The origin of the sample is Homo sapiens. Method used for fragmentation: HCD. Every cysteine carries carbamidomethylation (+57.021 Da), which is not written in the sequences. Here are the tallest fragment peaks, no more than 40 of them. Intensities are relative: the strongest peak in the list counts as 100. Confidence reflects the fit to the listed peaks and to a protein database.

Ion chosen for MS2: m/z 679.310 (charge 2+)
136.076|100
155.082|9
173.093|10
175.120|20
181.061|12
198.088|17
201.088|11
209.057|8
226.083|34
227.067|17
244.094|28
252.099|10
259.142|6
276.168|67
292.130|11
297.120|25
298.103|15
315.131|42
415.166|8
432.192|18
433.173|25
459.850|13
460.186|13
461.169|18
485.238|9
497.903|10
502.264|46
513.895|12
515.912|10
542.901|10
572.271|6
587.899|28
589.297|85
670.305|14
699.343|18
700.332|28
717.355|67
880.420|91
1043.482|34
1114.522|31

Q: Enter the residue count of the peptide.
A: It has 11 residues.

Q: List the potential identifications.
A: QDAYYQSPETR
Assignment confidence: secure, 99%

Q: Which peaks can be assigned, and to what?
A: [(175.120, "y1+ +R"), (276.168, "y2+ +T"), (502.264, "y4+ +PE"), (589.297, "y5+ +S"), (717.355, "y6+ +Q"), (880.420, "y7+ +Y"), (1043.482, "y8+ +Y"), (1114.522, "y9+ +A"), (244.094, "b2+ +QD"), (315.131, "b3+ +A"), (259.142, "y2-NH3+"), (485.238, "y4-NH3+"), (572.271, "y5-NH3+"), (699.343, "y6-H2O+"), (700.332, "y6-NH3+"), (226.083, "b2-H2O+"), (227.067, "b2-NH3+"), (297.120, "b3-H2O+"), (298.103, "b3-NH3+"), (460.186, "b4-H2O+"), (461.169, "b4-NH3+"), (670.305, "parent-H2O++"), (292.130, "int. YQ"), (136.076, "Imm-Y")]

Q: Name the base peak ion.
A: The ion Imm-Y gives the peak at m/z 136.076; it corresponds to the immonium ion of tyrosine.

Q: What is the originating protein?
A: Probable bifunctional dTTP/UTP pyrophosphatase/methyltransferase protein (ASMTL, O95671), residues 415 to 425.